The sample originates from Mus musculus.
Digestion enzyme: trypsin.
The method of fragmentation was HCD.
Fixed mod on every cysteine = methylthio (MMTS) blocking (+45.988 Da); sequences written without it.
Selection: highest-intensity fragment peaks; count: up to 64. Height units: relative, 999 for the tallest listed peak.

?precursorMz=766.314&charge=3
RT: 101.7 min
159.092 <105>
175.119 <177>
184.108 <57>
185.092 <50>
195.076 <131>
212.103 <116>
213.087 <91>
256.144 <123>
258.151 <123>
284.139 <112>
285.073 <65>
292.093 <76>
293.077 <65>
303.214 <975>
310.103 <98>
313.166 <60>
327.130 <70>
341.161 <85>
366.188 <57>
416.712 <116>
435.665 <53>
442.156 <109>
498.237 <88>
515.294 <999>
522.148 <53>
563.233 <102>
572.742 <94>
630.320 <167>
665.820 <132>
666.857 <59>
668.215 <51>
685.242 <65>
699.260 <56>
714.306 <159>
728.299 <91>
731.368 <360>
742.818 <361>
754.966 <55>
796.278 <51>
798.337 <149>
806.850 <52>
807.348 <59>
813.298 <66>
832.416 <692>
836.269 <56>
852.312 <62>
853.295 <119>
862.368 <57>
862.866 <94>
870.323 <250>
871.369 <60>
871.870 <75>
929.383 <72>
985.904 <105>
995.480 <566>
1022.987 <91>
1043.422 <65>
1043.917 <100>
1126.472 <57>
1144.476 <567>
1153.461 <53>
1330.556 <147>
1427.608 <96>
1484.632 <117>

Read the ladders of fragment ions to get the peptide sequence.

Neutral precursor mass: 2295.920 Da, from m/z 766.314 at charge 3+.

y ions read from the C-terminal end; the starting point is water plus a proton (19.018):
y1 175.119: +156.101 = R
y2 303.214: +128.095 = K
y4 515.294: +212.080 = tentatively D + P, order unknown
y5 630.320: +115.026 = D
y6 731.368: +101.048 = T
y7 832.416: +101.048 = T
y8 995.480: +163.064 = Y
y9 1144.476: +148.996 = C(+45.99)
y10 1330.556: +186.080 = W
y11 1427.608: +97.052 = P
y12 1484.632: +57.024 = G
Taking the last y ion from MH+ leaves 812.30 = an open gap

Reading from the N-terminal end, the b series starts at a proton (1.007):
b2 212.103: +211.096 = tentatively N + P, order unknown
b3 327.130: +115.027 = D
b 685.242: +358.112 = an open gap
b 813.298: +128.056 = Q
b 870.323: +57.025 = G
b 1153.461: +283.138 = tentatively P + W, order unknown

The steps fix <gap 211.096>D<gap 358.112>QGPWCYTTD<gap 212.080>KR, where a mass stands for residues that they leave open.

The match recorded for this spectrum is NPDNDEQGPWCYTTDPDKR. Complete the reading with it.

211.096 = NP (calculated 211.096)
358.112 = NDE (calculated 358.112)
212.080 = PD (calculated 212.080)
Whole peptide: calculated 2295.916 Da, measured 2295.920.

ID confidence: confident
Fragment ions: 175.119 y1; 303.214 y2; 515.294 y4; 258.151 y4^2; 630.320 y5; 731.368 y6; 366.188 y6^2; 832.416 y7; 416.712 y7^2; 995.480 y8; 1144.476 y9; 572.742 y9^2; 1330.556 y10; 1427.608 y11; 714.306 y11^2; 1484.632 y12; 742.818 y12^2; 806.850 y13^2; 871.369 y14^2; 985.904 y16^2; 1043.422 y17^2; 728.299 y18^3; 212.103 b2; 327.130 b3; 685.242 b6; 813.298 b7; 870.323 b8; 1153.461 b10; 1126.472 y9-H2O; 798.337 y13-NH3^2; 862.368 y14-H2O^2; 195.076 b2-NH3; 310.103 b3-NH3; 668.215 b6-NH3; 796.278 b7-NH3; 852.312 b8-H2O; 853.295 b8-NH3; 184.108 a2; 185.092 int PD-CO; 213.087 int PD; 256.144 int PW-CO; 284.139 int PW; 341.161 int GPW; 442.156 int PDND; 699.260 int PDNDEQ; 159.092 immonium W; 807.348 y13^2 13C; 862.866 y14-H2O^2 13C; 871.870 y14^2 13C; 1043.917 y17^2 13C